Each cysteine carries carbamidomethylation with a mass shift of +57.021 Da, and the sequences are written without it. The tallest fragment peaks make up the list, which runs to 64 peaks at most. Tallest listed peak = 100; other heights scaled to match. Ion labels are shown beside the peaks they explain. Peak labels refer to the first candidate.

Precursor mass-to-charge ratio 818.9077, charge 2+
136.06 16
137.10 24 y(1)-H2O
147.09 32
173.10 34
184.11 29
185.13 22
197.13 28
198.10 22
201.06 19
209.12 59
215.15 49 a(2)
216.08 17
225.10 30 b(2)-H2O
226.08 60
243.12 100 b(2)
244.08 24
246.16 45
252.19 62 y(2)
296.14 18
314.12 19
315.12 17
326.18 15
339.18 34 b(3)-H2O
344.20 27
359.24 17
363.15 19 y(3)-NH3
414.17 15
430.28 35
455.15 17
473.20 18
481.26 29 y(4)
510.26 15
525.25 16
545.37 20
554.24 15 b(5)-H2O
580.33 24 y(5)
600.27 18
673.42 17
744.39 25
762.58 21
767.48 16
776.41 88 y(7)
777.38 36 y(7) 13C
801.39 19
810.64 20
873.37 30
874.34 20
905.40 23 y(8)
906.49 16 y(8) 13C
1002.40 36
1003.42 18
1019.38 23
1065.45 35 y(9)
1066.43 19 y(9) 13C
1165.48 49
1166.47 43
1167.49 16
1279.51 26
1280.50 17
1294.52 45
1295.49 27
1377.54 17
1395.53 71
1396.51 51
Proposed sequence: ELNNTCEPVVTQPK(+8), 0.99
Modified residues: a heavy SILAC label on K14
Precursor error: -0.6 ppm
Backbone bonds with an ion: 7 of 13
Protein match: Heat shock protein 105 kDa (HSPH1, Q92598)
Position in protein: 791-804
Taxon: Homo sapiens
Order not fixed by the main ion series: E1-L2, N3-T5, P8-V9, T11-Q12, P13-K14

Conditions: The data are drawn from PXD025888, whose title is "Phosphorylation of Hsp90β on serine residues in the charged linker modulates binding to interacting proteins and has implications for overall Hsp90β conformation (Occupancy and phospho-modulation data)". The sample was obtained from Homo sapiens. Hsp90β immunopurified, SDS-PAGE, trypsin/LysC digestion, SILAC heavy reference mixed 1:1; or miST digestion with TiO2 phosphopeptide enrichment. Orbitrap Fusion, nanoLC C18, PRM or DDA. Mass spectrometer: Orbitrap Fusion. Fragment tolerance: 0.5 m/z.